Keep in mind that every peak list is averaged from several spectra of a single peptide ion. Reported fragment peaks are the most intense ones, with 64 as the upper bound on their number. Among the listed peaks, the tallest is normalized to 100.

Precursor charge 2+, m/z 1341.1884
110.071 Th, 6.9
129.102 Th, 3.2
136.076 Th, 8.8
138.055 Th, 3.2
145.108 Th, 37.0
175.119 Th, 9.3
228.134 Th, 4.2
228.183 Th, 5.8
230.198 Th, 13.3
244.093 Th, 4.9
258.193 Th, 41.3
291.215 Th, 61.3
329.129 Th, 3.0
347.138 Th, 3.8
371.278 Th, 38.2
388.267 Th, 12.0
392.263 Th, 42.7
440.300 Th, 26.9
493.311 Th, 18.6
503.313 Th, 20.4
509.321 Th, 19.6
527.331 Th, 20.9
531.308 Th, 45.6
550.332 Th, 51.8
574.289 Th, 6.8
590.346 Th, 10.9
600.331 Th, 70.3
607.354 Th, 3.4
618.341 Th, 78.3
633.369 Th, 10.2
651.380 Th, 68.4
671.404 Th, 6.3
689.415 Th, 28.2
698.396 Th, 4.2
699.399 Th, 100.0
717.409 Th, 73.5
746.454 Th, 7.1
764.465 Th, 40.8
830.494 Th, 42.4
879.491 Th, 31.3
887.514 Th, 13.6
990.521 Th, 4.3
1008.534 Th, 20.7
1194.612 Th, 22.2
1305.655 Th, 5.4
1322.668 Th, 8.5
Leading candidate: [iTRAQ4plex]-LLC[Carbamidomethyl]SVIGGTDQAQWEDITGTTK[iTRAQ4plex] (near certain)
PTMs: an iTRAQ 4-plex tag on the N-terminus, carbamidomethylation on C3 and an iTRAQ 4-plex tag on K22 | Chemical formula: C110[13C]6H189N29[15N]2O39S | Monoisotopic mass: 2680.3622 Da | Intensity explained: 88% | Bond coverage: 17 of 21
Peak annotations:
- y1, 291.22
- y2, 392.26
- y3, 493.31
- y4, 550.33
- y5, 651.38
- y6, 764.47
- y7, 879.49
- y8, 1008.53
- y9, 1194.61
- y10, 1322.67
- b1, 258.19
- b2, 371.28
- b3, 531.31
- b4, 618.34
- b5, 717.41
- b6, 830.49
- b7, 887.51
- y5-18, 633.37
- y6-18, 746.45
- y8-18, 990.52
- y10-17, 1305.66
- b4-18, 600.33
- b5-18, 699.40
- a1, 230.20
- a3, 503.31
- a4, 590.35
- a5, 689.42
- internal IGG, 228.13
- internal DQ, 244.09
- internal C[Carbamidomethyl]SV-18, 329.13
- internal C[Carbamidomethyl]SV, 347.14
- intact tag, 145.11

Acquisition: The material is from Plasmodium falciparum. The experiment used HCD for fragmentation.